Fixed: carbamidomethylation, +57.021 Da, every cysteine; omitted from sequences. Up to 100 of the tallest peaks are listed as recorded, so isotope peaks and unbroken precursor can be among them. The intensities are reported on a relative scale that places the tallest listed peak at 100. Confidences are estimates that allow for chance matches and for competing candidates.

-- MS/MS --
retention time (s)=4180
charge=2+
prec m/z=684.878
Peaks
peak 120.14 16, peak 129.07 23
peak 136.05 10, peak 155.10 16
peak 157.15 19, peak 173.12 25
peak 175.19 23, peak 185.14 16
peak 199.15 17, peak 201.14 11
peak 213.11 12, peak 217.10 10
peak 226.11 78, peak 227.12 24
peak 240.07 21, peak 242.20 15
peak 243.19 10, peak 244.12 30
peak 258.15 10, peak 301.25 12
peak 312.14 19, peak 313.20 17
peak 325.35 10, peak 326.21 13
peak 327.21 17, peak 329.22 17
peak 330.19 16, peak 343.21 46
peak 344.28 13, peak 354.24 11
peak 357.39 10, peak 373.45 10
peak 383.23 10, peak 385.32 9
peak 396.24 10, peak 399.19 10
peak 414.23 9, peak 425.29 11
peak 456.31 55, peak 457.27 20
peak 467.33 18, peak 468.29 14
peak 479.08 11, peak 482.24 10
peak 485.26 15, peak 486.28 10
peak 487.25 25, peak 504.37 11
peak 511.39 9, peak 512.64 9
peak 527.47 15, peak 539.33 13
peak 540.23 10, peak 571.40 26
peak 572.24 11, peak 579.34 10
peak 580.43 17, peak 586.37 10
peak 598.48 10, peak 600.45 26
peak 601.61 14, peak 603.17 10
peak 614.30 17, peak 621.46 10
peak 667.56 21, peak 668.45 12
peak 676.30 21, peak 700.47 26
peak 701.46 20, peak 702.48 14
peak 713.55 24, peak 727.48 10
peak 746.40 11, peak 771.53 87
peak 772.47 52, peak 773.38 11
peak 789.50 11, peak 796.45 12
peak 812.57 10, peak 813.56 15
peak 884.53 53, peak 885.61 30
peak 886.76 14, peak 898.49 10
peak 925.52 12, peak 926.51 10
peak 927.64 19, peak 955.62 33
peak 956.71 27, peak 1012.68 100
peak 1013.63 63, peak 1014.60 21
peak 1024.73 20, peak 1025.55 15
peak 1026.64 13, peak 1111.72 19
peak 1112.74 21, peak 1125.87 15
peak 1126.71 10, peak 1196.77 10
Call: ATALGALAEDIPAR
Match confidence: near certain, 99%
Chemical formula: C59H101N17O20 | Share of listed intensity explained: 47% | Cleavages seen: 11 of 13 | Precursor neutral mass: 1367.741 Da | Residues whose order the peaks leave open: A1-T2, P12-A13
Ion assignments: 1012.68 [y10]; 771.53 [y7]; 226.11 [b3-18]; 1013.63 [y10 M+1]; 456.31 [y4]; 884.53 [y8]; 772.47 [y7 M+1]; 343.21 [y3]; 955.62 [y9]; 885.61 [y8 M+1]; 244.12 [b3]; 571.40 [y5]; 700.47 [y6]; 173.12 [b2]; 175.19 [y1]; 457.27 [y4 M+1]; 157.15 [y1-18]; 467.33 [b6-18]; 580.43 [b7-18]; 155.10 [b2-18]; 485.26 [b6]; 326.21 [y3-17]; 572.24 [y5 M+1]; 357.39 [b4]; 1196.77 [y12]; 598.48 [b7]; 396.24 [b5-18]; 414.23 [b5]

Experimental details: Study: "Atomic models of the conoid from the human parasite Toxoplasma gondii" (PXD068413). Species: Toxoplasma gondii. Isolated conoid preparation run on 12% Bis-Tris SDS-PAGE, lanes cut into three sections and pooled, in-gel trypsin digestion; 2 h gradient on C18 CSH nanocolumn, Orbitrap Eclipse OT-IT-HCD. Protease for the digest: trypsin. The mass spectrometer was Orbitrap Eclipse. Low-resolution MS/MS; allow 0.5 m/z on fragment masses.